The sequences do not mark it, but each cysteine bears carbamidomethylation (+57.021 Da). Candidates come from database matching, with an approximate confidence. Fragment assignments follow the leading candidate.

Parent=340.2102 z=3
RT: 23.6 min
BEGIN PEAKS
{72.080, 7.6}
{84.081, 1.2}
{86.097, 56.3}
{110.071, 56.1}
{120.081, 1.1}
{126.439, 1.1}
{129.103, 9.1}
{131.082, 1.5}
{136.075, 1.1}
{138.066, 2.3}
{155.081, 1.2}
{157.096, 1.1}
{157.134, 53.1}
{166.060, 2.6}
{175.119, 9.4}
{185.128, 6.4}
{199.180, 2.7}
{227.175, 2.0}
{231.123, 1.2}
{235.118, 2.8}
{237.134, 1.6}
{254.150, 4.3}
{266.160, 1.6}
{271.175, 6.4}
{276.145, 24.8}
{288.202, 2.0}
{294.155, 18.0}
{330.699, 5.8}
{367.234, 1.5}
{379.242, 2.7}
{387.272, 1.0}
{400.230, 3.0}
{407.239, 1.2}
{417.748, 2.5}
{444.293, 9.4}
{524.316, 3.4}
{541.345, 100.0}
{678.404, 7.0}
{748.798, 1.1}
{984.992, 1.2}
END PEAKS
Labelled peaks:
175.119	y1+
288.202	y2+
387.272	y3+
444.293	y4+
541.345	y5+
271.175	y5++
678.404	y6+
417.748	y8++
185.128	b2+
524.316	y5-NH3+
157.134	a2+
129.103	internal GV-CO
155.081	internal PG
157.096	internal GV
235.118	internal HP
237.134	internal VH
254.150	internal PGV
294.155	internal GVH
367.234	internal PGVL
407.239	internal LGVH
72.080	imm. V
86.097	imm. L/I
110.071	imm. H
Rank 1: ALGVHPGVLR (confidence 0.99)
Monoisotopic mass: 1017.6083 Da | Precursor error: +0.4 ppm | Share of listed intensity explained: 86% | Bonds covered: 7 of 9 | Source protein: Fatty acid synthase subunit beta (SMACR_00840, A0A8S8ZKQ6) | Position in protein: 267-276

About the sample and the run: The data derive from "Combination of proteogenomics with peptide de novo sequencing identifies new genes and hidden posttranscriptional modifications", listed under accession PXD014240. The analysed material came from Sordaria macrospora. Recorded for this sample: strain: R19027 (wild type); genotype: wild type; genome: PRJNA391581; material: mycelium; time: 7 days; medium: BMM liquid medium; method: trypsin digestion, pH 8. The proteins were cleaved with trypsin.